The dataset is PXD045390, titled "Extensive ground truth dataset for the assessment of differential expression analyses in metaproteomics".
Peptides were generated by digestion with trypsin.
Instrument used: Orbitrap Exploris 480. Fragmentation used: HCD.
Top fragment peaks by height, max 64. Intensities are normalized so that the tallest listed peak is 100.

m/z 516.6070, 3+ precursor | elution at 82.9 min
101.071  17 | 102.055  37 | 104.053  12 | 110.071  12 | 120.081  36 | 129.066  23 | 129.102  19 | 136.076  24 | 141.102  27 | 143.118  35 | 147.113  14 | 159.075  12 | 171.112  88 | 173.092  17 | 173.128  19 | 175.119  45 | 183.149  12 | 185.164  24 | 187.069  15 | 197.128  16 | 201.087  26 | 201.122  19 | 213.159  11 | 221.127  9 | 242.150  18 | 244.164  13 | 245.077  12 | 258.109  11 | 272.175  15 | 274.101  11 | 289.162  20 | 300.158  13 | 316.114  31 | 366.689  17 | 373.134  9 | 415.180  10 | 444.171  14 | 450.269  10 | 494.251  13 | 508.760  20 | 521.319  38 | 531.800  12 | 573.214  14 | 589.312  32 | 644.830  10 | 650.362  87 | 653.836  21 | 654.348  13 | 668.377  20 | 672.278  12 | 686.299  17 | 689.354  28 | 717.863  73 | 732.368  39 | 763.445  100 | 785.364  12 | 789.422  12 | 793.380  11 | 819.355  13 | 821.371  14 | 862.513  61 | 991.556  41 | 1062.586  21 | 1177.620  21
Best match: LGAEDAEVIEAFKR
Confidence: 99%
Alternatives: n/a
Modifications: none; Calculated monoisotopic mass: 1546.7991 Da; Precursor mass error: +0.0 ppm; Explained intensity: 70%; Cleavages seen: 11 of 13; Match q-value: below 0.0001; Neutral mass: 1546.799 Da
Matched peaks: 175.119 is y1 +R, 521.319 is y4 +AFK, 650.362 is y5 +E, 763.445 is y6 +I, 862.513 is y7 +V, 991.556 is y8 +E, 1062.586 is y9 +A, 531.800 is y9++, 1177.620 is y10 +D, 589.312 is y10++, 653.836 is y11++ +E, 689.354 is y12++ +A, 717.863 is y13++ +G, 171.112 is b2 +LG, 242.150 is b3 +A, 686.299 is b7, 785.364 is b8 +V, 644.830 is y11-H2O++, 143.118 is a2, 101.071 is int GA-CO, 129.066 is int GA, 159.075 is int DA-CO, 173.092 is int AE-CO, 185.164 is int VI-CO, 187.069 is int DA, 201.087 is int AE, 213.159 is int VI, 245.077 is int ED, 258.109 is int GAE, 300.158 is int AEV, 316.114 is int AED, 373.134 is int GAED, 415.180 is int DAEV, 102.055 is Imm-E, 120.081 is Imm-F